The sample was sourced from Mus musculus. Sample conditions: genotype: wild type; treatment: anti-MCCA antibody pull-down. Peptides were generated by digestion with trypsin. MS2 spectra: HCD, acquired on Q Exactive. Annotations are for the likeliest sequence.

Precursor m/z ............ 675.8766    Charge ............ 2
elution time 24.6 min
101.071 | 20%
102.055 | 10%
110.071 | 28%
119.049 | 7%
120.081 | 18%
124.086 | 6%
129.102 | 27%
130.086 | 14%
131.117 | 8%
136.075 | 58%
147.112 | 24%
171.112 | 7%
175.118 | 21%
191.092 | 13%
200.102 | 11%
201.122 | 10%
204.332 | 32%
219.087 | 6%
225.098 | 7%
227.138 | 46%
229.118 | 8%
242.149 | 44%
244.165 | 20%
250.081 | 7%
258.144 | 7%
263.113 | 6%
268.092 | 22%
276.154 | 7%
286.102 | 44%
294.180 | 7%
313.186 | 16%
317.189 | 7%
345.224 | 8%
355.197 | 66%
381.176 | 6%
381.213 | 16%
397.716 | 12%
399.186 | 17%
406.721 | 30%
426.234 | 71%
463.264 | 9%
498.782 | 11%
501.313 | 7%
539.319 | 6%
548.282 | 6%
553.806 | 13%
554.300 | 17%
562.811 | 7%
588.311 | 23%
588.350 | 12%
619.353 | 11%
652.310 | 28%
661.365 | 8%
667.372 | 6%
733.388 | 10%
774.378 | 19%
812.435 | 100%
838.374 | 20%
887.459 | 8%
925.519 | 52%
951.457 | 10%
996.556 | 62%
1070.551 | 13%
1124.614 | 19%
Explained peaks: 175.118 y1; 345.224 y3; 501.313 y5; 588.350 y6; 812.435 y8; 406.721 y8++; 925.519 y9; 463.264 y9++; 996.556 y10; 498.782 y10++; 1124.614 y11; 562.811 y11++; 619.353 y12++; 227.138 b2; 355.197 b3; 426.234 b4; 539.319 b5; 397.716 y8-H2O++; 553.806 y11-H2O++; 554.300 y11-NH3++; 171.112 int(GL); 200.102 int(QA); 225.098 int(HS); 242.149 int(LQ); 313.186 int(LQA); 101.071 Q immonium; 110.071 H immonium
Candidate: [Acetyl]-ALQALHSSGVGLR [near certain]
Molecular formula: C58H99N19O18
Explained intensity: 56%
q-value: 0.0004
Taxon: Mus musculus
Order taken from the database: H6-S7, G9-V10, G11-L12